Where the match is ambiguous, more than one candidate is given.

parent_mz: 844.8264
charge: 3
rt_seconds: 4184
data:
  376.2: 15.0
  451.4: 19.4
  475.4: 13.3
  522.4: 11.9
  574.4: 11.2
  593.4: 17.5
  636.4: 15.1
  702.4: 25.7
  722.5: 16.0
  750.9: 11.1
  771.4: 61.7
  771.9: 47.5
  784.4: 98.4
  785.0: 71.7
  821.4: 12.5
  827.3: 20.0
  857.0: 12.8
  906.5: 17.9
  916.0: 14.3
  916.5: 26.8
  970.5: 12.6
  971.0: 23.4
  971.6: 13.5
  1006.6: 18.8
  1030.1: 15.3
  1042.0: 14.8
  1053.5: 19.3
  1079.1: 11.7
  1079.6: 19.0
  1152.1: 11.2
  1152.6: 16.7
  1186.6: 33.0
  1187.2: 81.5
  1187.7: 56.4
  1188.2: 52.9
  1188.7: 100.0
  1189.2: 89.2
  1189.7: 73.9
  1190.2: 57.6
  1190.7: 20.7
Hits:
#1 (+304.21)-AVVQPGGSVRDELVVEAAK(+304.21), 99%
Mods: a TMTpro tag on the N-terminus and a TMTpro tag on K19; Molecular formula: C99[13C]14H192N26[15N]4O34; Explained intensity: 21%; Bond coverage: 10 of 18; Protein: Bifunctional purine biosynthesis protein PurH (purH, A0A291QEP5); Location: 486-504; Organism: Streptomyces formicae; Measured neutral mass: 2531.457 Da; Residues the ladder does not order: P5-E12, L13-V14
Peak labels: y1 at 451.4 | y2 at 522.4 | y3 at 593.4 | y4 at 722.5 | y5 at 821.4 | y15++ at 916.5 | y18++ at 1079.1 | b1 at 376.2 | b2 at 475.4 | b3 at 574.4 | b4 at 702.4 | b12++ at 750.9 | b14++ at 857.0 | b15++ at 906.5 | b16++ at 970.5 | b17++ at 1006.6 | b18++ at 1042.0

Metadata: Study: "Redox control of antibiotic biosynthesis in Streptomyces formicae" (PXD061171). Organism of origin: Streptomyces formicae. Sample conditions: material: whole-cell biomass; medium: SFM agar; time: 5 days growth. Enzyme: trypsin. Recorded with CID fragmentation (instrument: Orbitrap Eclipse). Fragments were measured at unit resolution, so match them within 0.5 m/z.